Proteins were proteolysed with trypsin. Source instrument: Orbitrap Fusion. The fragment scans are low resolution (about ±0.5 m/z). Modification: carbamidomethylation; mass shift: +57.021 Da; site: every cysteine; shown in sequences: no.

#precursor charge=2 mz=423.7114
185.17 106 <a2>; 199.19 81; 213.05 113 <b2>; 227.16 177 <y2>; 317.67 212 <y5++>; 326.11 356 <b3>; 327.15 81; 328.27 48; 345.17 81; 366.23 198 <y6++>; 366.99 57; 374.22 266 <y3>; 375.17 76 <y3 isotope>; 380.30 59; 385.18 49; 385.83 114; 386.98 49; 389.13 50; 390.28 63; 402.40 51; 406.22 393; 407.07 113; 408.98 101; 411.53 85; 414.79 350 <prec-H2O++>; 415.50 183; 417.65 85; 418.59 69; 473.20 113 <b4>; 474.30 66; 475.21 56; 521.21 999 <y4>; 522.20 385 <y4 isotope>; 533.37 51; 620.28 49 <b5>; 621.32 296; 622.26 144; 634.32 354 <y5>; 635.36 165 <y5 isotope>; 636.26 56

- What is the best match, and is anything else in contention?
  {"DPIFFAH": "99%"}